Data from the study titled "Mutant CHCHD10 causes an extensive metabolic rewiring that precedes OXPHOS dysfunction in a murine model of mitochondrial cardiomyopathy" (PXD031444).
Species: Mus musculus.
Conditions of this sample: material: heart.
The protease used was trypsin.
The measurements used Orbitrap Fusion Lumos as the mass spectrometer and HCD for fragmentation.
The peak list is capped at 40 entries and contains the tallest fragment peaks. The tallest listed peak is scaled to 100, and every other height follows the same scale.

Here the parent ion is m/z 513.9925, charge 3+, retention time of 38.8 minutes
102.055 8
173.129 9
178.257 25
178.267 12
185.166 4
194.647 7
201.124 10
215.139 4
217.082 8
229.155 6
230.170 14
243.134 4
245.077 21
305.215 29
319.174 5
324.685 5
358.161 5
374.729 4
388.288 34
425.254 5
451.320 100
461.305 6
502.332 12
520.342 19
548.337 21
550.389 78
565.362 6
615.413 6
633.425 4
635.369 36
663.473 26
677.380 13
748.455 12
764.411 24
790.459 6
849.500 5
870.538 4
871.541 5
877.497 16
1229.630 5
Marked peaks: 451.32 = y1 +K[+304.2071] | 550.39 = y2 +V | 663.47 = y3 +L | 201.12 = b2 +LS | 633.43 = b3 +K[+304.2071] | 748.46 = b4 +D | 374.73 = b4 2+ | 877.50 = b5 +E | 615.41 = b3-H2O | 173.13 = a2 | 849.50 = a5 | 215.14 = int EL-CO | 217.08 = int DE-CO | 243.13 = int EL | 245.08 = int DE | 358.16 = int DEL | 502.33 = int SK[+304.2071]-H2O | 520.34 = int SK[+304.2071] | 548.34 = int K[+304.2071]D | 635.37 = int SK[+304.2071]D | 677.38 = int K[+304.2071]DE | 764.41 = int SK[+304.2071]DE | 790.46 = int K[+304.2071]DEL | 102.06 = immonium E | 305.22 = tag ion
ID: LSK[+304.2071]DELVK[+304.2071]
Match probability: 99%
Molecular formula: C57[13C]14H124N12[15N]4O20 | Share of listed intensity explained: 77% | Bonds covered: 6 of 7 | Organism: Mus musculus | Neutral mass: 1538.956 Da | Residues the ladder does not order: L1-S2